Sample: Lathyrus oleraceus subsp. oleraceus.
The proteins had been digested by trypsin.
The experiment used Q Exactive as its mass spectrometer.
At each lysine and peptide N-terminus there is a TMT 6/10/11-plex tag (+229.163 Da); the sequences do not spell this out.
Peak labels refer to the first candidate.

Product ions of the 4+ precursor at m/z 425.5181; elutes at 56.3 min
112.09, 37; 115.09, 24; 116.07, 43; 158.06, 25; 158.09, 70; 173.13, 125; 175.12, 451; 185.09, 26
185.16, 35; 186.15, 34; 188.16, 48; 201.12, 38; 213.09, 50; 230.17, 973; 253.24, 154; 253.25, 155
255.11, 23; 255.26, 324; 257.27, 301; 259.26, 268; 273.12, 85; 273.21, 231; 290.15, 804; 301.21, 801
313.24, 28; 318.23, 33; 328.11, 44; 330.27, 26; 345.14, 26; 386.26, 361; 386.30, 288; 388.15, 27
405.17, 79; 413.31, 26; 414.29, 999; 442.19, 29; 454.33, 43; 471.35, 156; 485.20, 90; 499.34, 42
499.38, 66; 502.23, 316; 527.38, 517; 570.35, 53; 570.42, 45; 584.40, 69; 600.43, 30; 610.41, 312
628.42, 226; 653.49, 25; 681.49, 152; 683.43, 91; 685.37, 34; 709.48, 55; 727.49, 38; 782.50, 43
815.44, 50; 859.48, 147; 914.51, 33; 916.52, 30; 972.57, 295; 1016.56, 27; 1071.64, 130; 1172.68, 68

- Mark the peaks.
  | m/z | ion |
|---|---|
| 112.09 | imm. R-NH3 |
| 158.09 | y1-NH3 |
| 173.13 | int TV-CO |
| 175.12 | y1 |
| 185.09 | int PD-CO |
| 201.12 | int TV |
| 213.09 | int PD |
| 230.17 | intact tag |
| 273.12 | y2-NH3 |
| 273.21 | a1 |
| 290.15 | y2 |
| 301.21 | b1 |
| 328.11 | int PDD |
| 386.30 | a2 |
| 388.15 | y3-NH3 |
| 405.17 | y3 |
| 414.29 | b2 |
| 471.35 | int LK |
| 485.20 | y4-NH3 |
| 499.38 | a3 |
| 502.23 | y4 |
| 527.38 | b3 |
| 570.35 | int KPD |
| 570.42 | int VLK |
| 600.43 | a4 |
| 610.41 | b4-H2O |
| 628.42 | b4 |
| 683.43 | int LKPD |
| 685.37 | int KPDD |
| 709.48 | b5-H2O |
| 727.49 | b5 |
| 859.48 | y5 |
| 972.57 | y6 |
| 1071.64 | y7 |
| 1172.68 | y8 |

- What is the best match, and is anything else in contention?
  AILTVLKPDDR
Chance of being right: 99%

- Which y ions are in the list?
  y1, y2, y3, y4, y5, y6, y7 and y8.

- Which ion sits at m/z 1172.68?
  For m/z 1172.68, the assignment is y8: the last 8 residues (TVLKPDDR), charge 1+.